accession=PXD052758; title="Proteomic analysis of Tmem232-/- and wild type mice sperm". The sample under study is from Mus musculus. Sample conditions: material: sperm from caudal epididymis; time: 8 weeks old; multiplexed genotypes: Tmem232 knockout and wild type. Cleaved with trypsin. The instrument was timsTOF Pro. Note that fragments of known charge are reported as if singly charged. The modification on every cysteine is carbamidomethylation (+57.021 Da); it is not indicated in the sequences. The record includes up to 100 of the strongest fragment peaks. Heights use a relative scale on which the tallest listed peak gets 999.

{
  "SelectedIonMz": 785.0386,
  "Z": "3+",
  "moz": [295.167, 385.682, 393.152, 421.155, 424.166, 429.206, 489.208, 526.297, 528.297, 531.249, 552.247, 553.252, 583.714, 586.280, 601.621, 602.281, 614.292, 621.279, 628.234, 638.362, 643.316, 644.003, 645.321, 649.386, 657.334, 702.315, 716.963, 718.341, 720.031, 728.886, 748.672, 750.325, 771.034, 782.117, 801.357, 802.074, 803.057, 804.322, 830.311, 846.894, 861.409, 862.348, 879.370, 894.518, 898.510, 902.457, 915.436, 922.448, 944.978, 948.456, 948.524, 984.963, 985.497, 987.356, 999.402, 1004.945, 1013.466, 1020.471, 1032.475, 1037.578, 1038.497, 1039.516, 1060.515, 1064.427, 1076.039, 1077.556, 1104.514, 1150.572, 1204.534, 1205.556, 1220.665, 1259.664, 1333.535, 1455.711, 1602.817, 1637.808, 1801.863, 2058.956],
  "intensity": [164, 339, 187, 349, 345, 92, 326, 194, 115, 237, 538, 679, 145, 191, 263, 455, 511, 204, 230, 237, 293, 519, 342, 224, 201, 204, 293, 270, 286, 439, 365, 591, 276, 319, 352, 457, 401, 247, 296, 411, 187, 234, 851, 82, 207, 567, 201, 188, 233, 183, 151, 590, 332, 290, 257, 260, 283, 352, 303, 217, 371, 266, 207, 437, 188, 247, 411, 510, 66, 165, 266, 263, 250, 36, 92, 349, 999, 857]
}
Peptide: RYGPM[+15.9949]EEPQVIEKDLPCYL
Chance of being right: 0.90
Not ruled out: none
Mods: oxidation on M5
Calculated monoisotopic mass: 2352.1130 Da
Mass error: -8.1 ppm
Bond coverage: 6 of 18
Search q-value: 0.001
Protein: Phospholipid hydroperoxide glutathione peroxidase GPX4 (Gpx4, O70325)
Protein's organism: Mus musculus
Residues the ladder does not order: R1-M5, P8-V10, I11-L15, P16-C17, Y18-L19
Peaks accounted for: y2 = 295.167 | y4 = 552.247 | y9 = 1150.572 | b5 = 621.279 | b6 = 750.325 | b7 = 879.370 | b10++ = 602.281 | b15 = 1801.863 | b17 = 2058.956 | y8-NH3 = 1020.471 | y12-H2O++ = 728.886 | b7-NH3 = 862.348 | internal PCY = 421.155